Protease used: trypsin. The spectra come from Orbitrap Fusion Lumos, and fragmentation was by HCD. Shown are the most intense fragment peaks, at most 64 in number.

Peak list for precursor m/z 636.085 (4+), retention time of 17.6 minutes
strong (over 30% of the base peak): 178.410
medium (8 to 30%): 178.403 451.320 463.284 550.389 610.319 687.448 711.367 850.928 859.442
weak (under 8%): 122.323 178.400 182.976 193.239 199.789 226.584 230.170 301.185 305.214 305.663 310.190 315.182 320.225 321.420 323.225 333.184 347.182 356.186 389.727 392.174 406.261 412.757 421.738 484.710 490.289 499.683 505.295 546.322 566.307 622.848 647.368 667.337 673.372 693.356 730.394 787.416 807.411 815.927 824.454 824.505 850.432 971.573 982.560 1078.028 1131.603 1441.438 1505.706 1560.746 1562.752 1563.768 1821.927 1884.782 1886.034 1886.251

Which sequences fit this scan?
[TMTpro]-TGM[Oxidation]TLSGNNTIC[Carbamidomethyl]FHHVK[TMTpro]
Est. probability: 99%
Could also be: nothing close

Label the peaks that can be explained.
451.320 -> y1, 550.389 -> y2, 687.448 -> y3, 824.505 -> y4, 412.757 -> y4++, 971.573 -> y5, 1131.603 -> y6, 566.307 -> y6++, 622.848 -> y7++, 673.372 -> y8++, 730.394 -> y9++, 787.416 -> y10++, 815.927 -> y11++, 859.442 -> y12++, 406.261 -> b1, 463.284 -> b2, 610.319 -> b3, 711.367 -> b4, 824.454 -> b5, 807.411 -> y11-NH3++, 850.432 -> y12-H2O++, 850.928 -> y12-NH3++, 546.322 -> b3-CH4SO, 647.368 -> b4-CH4SO, 693.356 -> b4-H2O, 305.214 -> cleaved tag

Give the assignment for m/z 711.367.
It is b4 at m/z 711.367: the first 4 residues (TGMT), charge 1+.

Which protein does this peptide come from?
ARL14 effector protein (ARL14EP, Q8N8R7), residues 46 to 62.

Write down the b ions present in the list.
b1, b2, b3, b4 and b5.

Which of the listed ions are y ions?
y1, y2, y3, y4, y5, y6, y7, y8, y9, y10, y11 and y12.